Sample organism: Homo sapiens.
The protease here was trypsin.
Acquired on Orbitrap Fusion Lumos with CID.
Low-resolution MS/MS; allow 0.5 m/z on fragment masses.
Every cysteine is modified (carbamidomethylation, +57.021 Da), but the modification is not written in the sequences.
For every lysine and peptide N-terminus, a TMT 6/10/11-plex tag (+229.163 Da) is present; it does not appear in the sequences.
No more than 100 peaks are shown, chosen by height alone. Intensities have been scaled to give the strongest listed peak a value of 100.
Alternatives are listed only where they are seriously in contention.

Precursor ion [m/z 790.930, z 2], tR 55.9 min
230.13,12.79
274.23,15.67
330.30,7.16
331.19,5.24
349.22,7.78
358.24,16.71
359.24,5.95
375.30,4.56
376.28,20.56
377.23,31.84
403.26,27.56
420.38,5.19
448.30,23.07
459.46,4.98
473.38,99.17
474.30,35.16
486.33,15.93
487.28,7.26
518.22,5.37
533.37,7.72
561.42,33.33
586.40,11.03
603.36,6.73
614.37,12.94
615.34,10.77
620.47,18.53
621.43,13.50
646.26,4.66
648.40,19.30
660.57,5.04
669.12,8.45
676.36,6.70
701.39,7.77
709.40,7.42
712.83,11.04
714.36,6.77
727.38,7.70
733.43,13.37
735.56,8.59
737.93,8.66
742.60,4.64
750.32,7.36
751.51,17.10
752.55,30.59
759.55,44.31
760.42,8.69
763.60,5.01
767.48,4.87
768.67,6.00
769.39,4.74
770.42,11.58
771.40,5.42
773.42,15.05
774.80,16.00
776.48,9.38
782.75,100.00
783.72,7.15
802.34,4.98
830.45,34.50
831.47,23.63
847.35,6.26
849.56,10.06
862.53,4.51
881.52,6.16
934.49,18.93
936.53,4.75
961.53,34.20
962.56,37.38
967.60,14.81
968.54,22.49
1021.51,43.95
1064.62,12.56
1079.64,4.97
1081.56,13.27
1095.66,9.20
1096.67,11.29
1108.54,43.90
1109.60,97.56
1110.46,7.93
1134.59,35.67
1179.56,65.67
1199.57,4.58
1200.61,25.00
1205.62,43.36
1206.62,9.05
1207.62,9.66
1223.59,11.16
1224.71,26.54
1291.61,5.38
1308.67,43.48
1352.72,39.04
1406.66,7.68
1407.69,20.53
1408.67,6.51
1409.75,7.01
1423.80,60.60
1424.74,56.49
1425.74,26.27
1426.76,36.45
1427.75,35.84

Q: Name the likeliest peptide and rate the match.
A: QQQSEMFPK (confidence 99%)

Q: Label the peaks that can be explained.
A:
a(1) 330.30
b(1) 358.24
y(1) 376.28
y(2) 473.38
y(2) iso1 474.30
b(2) 486.33
a(3) 586.40
b(3) 614.37
y(3) 620.47
b(4) 701.39
y(4)-H2O 733.43
y(4) 751.51
b(5) 830.45
b(5) iso1 831.47
y(5)-H2O 862.53
b(6) 961.53
y(6) 967.60
y(7) 1095.66
b(7) 1108.54
b(8) 1205.62
y(8) 1223.59

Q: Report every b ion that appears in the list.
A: b1, b2, b3, b4, b5, b6, b7 and b8.

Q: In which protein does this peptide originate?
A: Zinc finger protein 217 (ZNF217, O75362), residues 836 to 844.

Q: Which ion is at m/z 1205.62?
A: The peak at m/z 1205.62 is assigned to b(8), which represents the first 8 residues (QQQSEMFP), charge 1+.